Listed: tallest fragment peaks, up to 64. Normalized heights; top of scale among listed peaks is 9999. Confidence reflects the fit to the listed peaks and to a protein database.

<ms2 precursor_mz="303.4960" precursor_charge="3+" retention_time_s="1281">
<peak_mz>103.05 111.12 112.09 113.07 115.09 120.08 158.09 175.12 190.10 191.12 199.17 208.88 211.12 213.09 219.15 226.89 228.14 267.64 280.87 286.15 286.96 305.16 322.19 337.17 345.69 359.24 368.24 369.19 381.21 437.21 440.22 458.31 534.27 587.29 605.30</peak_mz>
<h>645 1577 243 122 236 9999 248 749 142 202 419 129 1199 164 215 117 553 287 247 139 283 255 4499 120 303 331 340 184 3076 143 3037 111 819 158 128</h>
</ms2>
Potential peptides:
1. FARPDFR 0.99
Mods: none
Elemental formula: C42H61N13O10
Precursor mass error: -0.3 ppm
Cleavages seen: 6 of 6
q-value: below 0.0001
Taxon: Homo sapiens
Observed mass: 907.466 Da
Explained peaks: imm. F 120.08, y2 322.19, y6(2+) 381.21, int. ARPD 440.22, y4 534.27, y1 175.12, int. AR 228.14, y5(2+) 345.69, y4(2+) 267.64, y2-17 305.16, y1-17 158.09, imm. R-17 112.09, a2 191.12, int. RPD 369.19, int. PD 213.09, b5 587.29, y3 437.21, y5-17(2+) 337.17

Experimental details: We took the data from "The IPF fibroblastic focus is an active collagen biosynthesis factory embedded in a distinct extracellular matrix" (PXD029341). The sample was sourced from Homo sapiens. Proteolysis was carried out with trypsin. Instrument: Q Exactive HF (fragmentation by HCD).